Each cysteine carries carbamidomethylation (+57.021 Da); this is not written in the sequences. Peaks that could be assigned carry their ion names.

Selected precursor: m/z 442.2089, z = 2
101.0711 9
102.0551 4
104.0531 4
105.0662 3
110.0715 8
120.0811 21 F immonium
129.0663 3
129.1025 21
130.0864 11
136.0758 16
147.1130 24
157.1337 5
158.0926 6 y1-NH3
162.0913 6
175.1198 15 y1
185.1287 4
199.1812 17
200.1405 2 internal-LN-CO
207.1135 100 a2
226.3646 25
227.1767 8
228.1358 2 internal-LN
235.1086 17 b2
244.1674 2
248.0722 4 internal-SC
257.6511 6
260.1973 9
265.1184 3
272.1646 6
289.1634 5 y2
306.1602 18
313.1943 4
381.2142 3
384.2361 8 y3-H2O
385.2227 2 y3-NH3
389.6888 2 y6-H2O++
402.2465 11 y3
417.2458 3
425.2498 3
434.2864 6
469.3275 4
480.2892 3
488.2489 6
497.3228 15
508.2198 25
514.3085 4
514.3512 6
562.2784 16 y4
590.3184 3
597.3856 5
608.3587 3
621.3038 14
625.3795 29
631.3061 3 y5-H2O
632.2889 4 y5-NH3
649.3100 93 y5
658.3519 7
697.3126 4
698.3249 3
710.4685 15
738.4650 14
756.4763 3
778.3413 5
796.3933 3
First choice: SFSCLNR
How sure: 0.98
Formula: C36H58N12O12S; Calculated monoisotopic mass: 882.4018 Da; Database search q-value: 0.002; Source protein: Microtubule-associated serine/threonine-protein kinase 4 (MAST4, O15021); Position in protein: 1283-1289; Residues the ladder does not order: S1-F2

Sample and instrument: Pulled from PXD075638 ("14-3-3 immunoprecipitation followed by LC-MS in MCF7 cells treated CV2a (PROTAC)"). This one is from Homo sapiens. Proteins were proteolysed with trypsin. Measured on Orbitrap Exploris 480 (HCD).